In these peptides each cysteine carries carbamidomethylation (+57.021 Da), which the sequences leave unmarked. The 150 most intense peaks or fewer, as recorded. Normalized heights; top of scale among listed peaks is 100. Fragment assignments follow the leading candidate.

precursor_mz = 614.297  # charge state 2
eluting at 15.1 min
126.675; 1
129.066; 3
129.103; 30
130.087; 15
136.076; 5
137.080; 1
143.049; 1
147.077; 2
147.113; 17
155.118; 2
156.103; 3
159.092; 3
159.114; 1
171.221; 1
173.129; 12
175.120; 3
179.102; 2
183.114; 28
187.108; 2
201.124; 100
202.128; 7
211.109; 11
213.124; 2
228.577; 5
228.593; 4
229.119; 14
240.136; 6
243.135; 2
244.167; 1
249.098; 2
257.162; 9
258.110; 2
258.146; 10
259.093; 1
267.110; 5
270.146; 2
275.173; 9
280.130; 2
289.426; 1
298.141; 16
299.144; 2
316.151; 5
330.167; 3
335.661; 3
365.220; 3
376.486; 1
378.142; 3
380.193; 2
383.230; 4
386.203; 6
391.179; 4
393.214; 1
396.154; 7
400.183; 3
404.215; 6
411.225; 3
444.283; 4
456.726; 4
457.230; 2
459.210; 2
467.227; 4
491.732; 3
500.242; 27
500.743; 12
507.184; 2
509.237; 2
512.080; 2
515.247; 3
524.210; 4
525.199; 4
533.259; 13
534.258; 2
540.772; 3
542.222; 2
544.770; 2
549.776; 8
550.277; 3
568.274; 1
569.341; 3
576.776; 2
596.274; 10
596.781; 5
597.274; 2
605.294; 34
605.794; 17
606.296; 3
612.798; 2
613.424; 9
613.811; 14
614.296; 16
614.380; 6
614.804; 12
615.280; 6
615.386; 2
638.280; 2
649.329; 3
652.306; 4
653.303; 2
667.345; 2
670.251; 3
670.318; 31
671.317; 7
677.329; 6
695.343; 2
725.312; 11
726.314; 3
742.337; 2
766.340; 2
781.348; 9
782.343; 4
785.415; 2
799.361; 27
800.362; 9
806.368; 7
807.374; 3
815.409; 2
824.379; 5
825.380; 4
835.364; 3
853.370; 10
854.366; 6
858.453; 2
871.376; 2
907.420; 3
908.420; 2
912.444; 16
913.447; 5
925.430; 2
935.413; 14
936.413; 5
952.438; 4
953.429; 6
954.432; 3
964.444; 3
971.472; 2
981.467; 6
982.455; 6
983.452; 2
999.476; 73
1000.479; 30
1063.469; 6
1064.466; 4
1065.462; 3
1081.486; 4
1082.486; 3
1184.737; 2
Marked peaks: 129.103 y1-H2O, 130.087 y1-NH3, 147.113 y1, 159.114 int VS-CO, 187.108 int VS, 201.124 a2, 202.128 a2 iso1, 211.109 b2-H2O, 229.119 b2, 243.135 int LE, 249.098 int EH-H2O, 257.162 y2-H2O, 258.110 int EQ, 258.146 y2-NH3, 259.093 int EE, 267.110 int EH, 275.173 y2, 298.141 b3-H2O, 299.144 b3-H2O iso1, 316.151 b3, 330.167 int SLE, 335.661 y5^2+, 378.142 int EHE-H2O, 380.193 int LEH, 386.203 y3-H2O, 391.179 y6-H2O^2+, 396.154 int EHE, 400.183 y6^2+, 404.215 y3, 411.225 b4-H2O, 456.726 y7^2+, 457.230 y7^2+ iso1, 467.227 int SLEH, 491.732 y8-NH3^2+, 500.242 y8^2+, 500.743 y8^2+ iso1, 509.237 int LEHE, 515.247 y4-H2O, 524.210 int HEEQ, 525.199 int EHEE, 533.259 y4, 534.258 y4 iso1, 540.772 y9-H2O^2+, 549.776 y9^2+, 550.277 y9^2+ iso1, 605.294 prec-H2O^2+, 605.794 prec-H2O^2+ iso1, 606.296 prec-H2O^2+ iso2, 614.296 prec^2+, 652.306 y5-H2O, 667.345 a6, 670.318 y5, 671.317 y5 iso1, 677.329 b6-H2O, 695.343 b6, 781.348 y6-H2O, 799.361 y6, 800.362 y6 iso1, 806.368 b7-H2O, 807.374 b7-H2O iso1, 824.379 b7, 825.380 b7 iso1, 912.444 y7, 913.447 y7 iso1, 925.430 a8, 935.413 b8-H2O, 936.413 b8-H2O iso1, 953.429 b8, 954.432 b8 iso1, 981.467 y8-H2O, 982.455 y8-NH3, 983.452 y8-NH3 iso1, 999.476 y8, 1000.479 y8 iso1, 1063.469 b9-H2O, 1064.466 b9-H2O iso1, 1065.462 b9-H2O iso2, 1081.486 b9, 1082.486 b9 iso1
Rank 1: EVSLEHEEQK (prob. 99%)
Modified residues: none
Elemental formula: C51H82N14O21
Bonds covered: 9 of 9
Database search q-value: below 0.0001
From protein: Citron Rho-interacting kinase (CIT, O14578)
Position in protein: 860-869
Species: Homo sapiens
Precursor neutral mass: 1226.579 Da

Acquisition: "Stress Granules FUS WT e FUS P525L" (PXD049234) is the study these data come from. The material is from Homo sapiens. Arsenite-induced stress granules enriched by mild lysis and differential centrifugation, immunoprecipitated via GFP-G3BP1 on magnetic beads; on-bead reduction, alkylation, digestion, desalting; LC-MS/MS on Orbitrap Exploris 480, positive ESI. Sample details: material: stress granule immunoprecipitate; genotype: FUS P525L; treatment: anti-GFP pull-down (GFP-G3BP1); stress: sodium arsenite 0.5 mM. The proteins had been digested by trypsin. The mass spectrometer used was Orbitrap Exploris 480, with HCD as the fragmentation method.